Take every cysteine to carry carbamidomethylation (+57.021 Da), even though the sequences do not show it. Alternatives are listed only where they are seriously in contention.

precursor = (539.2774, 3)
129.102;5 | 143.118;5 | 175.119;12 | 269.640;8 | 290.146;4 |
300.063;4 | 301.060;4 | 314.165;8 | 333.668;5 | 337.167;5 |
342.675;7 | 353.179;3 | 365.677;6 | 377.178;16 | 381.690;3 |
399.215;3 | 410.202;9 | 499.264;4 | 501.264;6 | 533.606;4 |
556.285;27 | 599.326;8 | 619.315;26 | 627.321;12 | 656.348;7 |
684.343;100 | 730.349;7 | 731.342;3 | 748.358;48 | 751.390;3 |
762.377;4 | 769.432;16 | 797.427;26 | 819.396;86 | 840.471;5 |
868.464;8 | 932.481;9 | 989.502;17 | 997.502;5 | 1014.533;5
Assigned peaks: 175.12 is y1, 290.15 is y2, 377.18 is y3, 619.32 is y4, 748.36 is y5, 819.40 is y6, 410.20 is y6++, 932.48 is y7, 989.50 is y8, 499.26 is b5, 556.29 is b6, 627.32 is b7, 314.17 is b7++, 684.34 is b8, 342.68 is b8++, 797.43 is b9, 399.22 is b9++, 868.46 is b10, 997.50 is b11, 365.68 is y5-H2O++, 269.64 is b6-H2O++, 333.67 is b8-H2O++, 599.33 is a7, 656.35 is a8, 769.43 is a9, 840.47 is a10, 533.61 is p-NH3+++
Likeliest peptide: RSPGTGAGLAEK(gg)SDR [0.99]
Formula: C64H110N24O25 | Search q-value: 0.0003 | Neutral mass: 1614.810 Da | Residues the ladder does not order: R1-T5

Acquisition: Sample from Mus musculus. Conditions of this sample: material: liver tissue; health: normal tissue. Digested with trypsin. Data were collected with HCD fragmentation on Orbitrap Fusion.